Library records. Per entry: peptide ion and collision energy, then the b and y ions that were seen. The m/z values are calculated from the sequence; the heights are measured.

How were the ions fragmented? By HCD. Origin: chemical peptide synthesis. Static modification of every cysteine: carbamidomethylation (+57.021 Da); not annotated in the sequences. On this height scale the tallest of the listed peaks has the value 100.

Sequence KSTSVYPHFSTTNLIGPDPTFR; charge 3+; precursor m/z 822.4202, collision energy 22
175.119|4 "y1"
216.134|2 "b2"
366.687|3 "y6++"
395.198|2 "y7++"
450.732|6 "b8++"
451.740|4 "y8++"
503.282|5 "b5"
508.282|1 "y9++"
520.288|35 "y4"
524.267|6 "b9++"
567.783|5 "b10++"
618.306|3 "b11++"
635.315|2 "y5"
666.346|12 "b6"
666.351|12 "y12++"
668.830|6 "b12++"
709.867|2 "y13++"
725.852|20 "b13++"
732.367|38 "y6"
782.394|82 "b14++"
783.402|34 "y14++"
789.389|97 "y7"
838.936|100 "b15++"
851.931|2 "y15++"
867.446|45 "b16++"
900.457|16 "b8"
902.473|42 "y8"
973.486|20 "b18++"
981.989|5 "y17++"
1015.557|6 "y9"
1047.526|3 "b9"
1075.039|1 "y19++"
1125.563|3 "y20++"
1129.600|5 "y10"
1169.079|10 "y21++"
1230.648|3 "y11"
1331.695|2 "y12"
1418.727|4 "y13"
1565.796|1 "y14"

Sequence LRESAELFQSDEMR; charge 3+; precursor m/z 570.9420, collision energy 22
175.119|5 "y1"
343.677|3 "b6++"
383.163|21 "y6++"
400.219|23 "b7++"
456.698|25 "y7++"
473.753|24 "b8++"
513.240|5 "y8++"
537.783|15 "b9++"
550.229|21 "y4"
557.304|4 "b5"
581.299|9 "b10++"
637.261|100 "y5"
686.347|52 "b6"
703.333|3 "b12++"
765.320|73 "y6"
799.431|94 "b7"
912.388|26 "y7"
946.499|29 "b8"

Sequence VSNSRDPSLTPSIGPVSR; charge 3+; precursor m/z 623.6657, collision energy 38
175.119|17 "y1"
187.108|5 "b2"
229.640|3 "y4++"
262.151|4 "y2"
361.219|2 "y3"
406.735|12 "y8++"
422.201|2 "b8++"
458.272|20 "y4"
515.294|56 "y5"
544.284|6 "b5"
628.378|29 "y6"
659.311|24 "b6"
715.410|47 "y7"
741.407|1 "y14++"
812.462|100 "y8"
841.945|3 "y16++"
843.396|22 "b8"
885.461|5 "y17++"
913.510|8 "y9"
956.480|18 "b9"
1057.527|12 "b10"
1210.679|2 "y12"

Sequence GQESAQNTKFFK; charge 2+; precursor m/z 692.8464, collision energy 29
147.113|28 "y1"
186.087|100 "b2"
294.181|35 "y2"
315.130|26 "b3"
402.162|6 "b4"
441.250|35 "y3"
456.751|3 "y7++"
473.199|6 "b5"
492.269|5 "y8++"
535.785|25 "y9++"
569.345|15 "y4"
600.306|37 "y10++"
601.258|4 "b6"
664.336|6 "y11++"
670.392|18 "y5"
715.301|2 "b7"
784.435|37 "y6"
816.348|4 "b8"
912.494|36 "y7"
944.443|4 "b9"
983.531|43 "y8"
1070.563|78 "y9"
1091.512|17 "b10"
1199.605|69 "y10"
1238.580|12 "b11"

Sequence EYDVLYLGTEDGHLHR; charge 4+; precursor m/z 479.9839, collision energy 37
175.119|100 "y1"
281.664|21 "y4++"
293.113|11 "b2"
310.175|32 "y5++"
312.178|78 "y2"
367.688|21 "y6++"
408.140|42 "b3"
425.262|51 "y3"
432.210|24 "y7++"
482.733|19 "y8++"
507.209|27 "b4"
511.244|71 "y9++"
562.321|27 "y4"
567.786|14 "y10++"
619.342|76 "y5"
734.369|54 "y6"
863.412|31 "y7"
1021.481|24 "y9"

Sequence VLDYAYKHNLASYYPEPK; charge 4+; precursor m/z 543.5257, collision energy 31
147.113|8 "y1"
213.160|22 "b2"
235.634|18 "y4++"
244.166|100 "y2"
317.166|3 "y5++"
328.187|17 "b3"
373.208|2 "y3"
430.228|1 "b11+++"
470.261|81 "y4"
491.250|1 "b4"
537.272|1 "y13+++"
552.777|9 "b9++"
562.287|4 "b5"
609.319|4 "b10++"
615.305|3 "y15+++"
633.324|18 "y5"
644.838|4 "b11++"
653.648|1 "y16+++"
659.825|1 "y11++"
688.354|7 "b12++"
691.342|1 "y17+++"
723.872|1 "y12++"
725.350|2 "b6"
769.886|2 "b13++"
796.388|10 "y6"
805.404|3 "y13++"
840.923|4 "y14++"
883.420|18 "y7"
922.454|1 "y15++"
954.457|9 "y8"